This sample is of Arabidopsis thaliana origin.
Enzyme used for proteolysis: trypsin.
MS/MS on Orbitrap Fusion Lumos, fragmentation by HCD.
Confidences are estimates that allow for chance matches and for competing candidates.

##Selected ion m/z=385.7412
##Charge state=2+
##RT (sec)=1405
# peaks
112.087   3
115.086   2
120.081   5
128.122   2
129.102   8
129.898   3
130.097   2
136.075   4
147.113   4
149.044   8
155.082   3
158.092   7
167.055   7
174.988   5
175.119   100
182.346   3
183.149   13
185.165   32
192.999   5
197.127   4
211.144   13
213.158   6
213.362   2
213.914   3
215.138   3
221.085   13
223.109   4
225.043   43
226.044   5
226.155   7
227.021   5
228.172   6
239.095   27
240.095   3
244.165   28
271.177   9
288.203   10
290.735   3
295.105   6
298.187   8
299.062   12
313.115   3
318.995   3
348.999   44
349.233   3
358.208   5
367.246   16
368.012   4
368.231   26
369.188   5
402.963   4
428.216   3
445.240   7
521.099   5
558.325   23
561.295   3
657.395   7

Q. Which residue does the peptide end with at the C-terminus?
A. Lysine [K].

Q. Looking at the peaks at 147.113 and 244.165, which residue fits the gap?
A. A residue mass of 97.053, that of proline (P), matches the observed gap of 97.052.

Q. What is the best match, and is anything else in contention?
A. LVLSNPK, secure

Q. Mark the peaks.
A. 185.165 = a2, 244.165 = y2, 558.325 = y5, 129.102 = y1-H2O, 657.395 = y6, 226.155 = y2-H2O, 445.240 = y4, 213.158 = b2, 358.208 = y3, 147.113 = y1, 428.216 = y4-NH3

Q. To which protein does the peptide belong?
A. Sulfate transporter 3.1 (SULTR3;1, Q9SV13), residues 598 to 604 (shared; other genes: 4).